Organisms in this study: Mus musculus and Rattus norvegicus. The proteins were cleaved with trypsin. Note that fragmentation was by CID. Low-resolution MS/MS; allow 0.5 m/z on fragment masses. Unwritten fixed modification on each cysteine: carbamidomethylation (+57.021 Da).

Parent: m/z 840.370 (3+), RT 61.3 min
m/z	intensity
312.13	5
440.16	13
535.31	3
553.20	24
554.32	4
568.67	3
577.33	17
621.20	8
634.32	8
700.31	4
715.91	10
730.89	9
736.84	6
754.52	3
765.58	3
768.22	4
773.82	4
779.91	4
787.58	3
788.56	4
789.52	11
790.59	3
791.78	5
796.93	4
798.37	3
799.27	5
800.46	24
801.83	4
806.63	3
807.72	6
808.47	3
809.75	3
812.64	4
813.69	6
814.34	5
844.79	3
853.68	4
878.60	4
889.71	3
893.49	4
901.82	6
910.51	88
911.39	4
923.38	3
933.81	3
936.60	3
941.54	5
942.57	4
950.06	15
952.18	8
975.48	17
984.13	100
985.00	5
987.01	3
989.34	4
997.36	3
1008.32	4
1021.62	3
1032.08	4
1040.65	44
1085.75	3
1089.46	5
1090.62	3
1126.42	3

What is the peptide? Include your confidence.
[-17.0265]-QAEQLFNQM[+15.9949]YNPAHNIEDDSR
Estimated confidence: 99%

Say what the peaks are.
621.20 is y5 | 577.33 is y10++ | 634.32 is y11++ | 715.91 is y12++ | 789.52 is y13++ | 910.51 is y15++ | 984.13 is y16++ | 1040.65 is y17++ | 312.13 is b3 | 440.16 is b4 | 553.20 is b5 | 700.31 is b6 | 814.34 is b7 | 1089.46 is b9 | 893.49 is b15++ | 950.06 is b16++ | 554.32 is b5 M+1 | 1090.62 is b9 M+1

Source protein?
Cytomatrix protein p110, isoform CRA_a (Cmbp, A6KML2, Rattus norvegicus), residues 640 to 660; number of other genes with the same peptide: 1.

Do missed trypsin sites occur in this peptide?
Missed cleavages: none.

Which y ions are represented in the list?
y5, y10, y11, y12, y13, y15, y16 and y17.

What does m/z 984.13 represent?
Peak at m/z 984.13, assigned y16++: the last 16 residues (FNQMYNPAHNIEDDSR), charge 2+.